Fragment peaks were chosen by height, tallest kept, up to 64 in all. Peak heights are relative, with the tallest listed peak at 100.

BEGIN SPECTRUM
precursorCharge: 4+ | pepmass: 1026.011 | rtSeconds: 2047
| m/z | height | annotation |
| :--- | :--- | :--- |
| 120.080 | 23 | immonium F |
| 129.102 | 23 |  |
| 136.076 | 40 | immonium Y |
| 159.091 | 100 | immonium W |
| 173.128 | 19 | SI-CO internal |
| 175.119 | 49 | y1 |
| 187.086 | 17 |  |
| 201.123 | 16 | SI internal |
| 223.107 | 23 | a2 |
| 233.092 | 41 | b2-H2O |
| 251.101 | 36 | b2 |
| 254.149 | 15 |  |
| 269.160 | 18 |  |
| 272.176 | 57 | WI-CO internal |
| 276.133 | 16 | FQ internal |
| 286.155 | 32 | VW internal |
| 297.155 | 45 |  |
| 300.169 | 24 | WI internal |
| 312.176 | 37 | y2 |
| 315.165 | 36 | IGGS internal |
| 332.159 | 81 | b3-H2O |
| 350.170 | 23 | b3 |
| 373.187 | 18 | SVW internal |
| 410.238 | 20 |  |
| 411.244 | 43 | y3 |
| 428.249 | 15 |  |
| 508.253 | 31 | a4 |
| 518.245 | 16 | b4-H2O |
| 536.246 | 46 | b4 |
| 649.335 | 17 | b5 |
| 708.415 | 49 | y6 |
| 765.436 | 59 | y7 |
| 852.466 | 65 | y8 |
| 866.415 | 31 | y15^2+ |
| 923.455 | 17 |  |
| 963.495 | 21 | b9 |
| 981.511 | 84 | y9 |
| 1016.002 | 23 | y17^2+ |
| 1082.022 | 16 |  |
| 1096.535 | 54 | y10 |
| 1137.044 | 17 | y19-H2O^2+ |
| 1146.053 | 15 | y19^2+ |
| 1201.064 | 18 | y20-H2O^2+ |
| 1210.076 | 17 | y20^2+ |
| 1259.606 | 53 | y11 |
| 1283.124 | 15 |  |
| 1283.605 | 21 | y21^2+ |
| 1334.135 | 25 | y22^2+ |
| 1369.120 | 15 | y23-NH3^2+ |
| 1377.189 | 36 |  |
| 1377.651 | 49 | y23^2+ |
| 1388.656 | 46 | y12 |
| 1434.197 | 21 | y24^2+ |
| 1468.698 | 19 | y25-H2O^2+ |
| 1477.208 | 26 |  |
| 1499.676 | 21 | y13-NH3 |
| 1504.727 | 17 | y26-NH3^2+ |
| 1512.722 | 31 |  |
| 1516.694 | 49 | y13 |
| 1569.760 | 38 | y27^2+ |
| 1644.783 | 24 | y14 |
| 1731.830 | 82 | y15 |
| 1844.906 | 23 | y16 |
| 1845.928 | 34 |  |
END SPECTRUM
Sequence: YSVWIGGSILASLSTFQQ(deam)MWISKQEYDESGPSIVHR (fair, 65%); else YSVWIGGSILASLSTFQ(deam)QMWISKQEYDESGPSIVHR (speculative, 15%); else YSVWIGGSILASLSTFQQMWISKQEYDESGPSIVHR selected as M+1 (speculative, 5%)
Measured neutral mass: 4100.015 Da

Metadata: Proteins were digested with trypsin. Data were collected with HCD fragmentation on Orbitrap Fusion Lumos.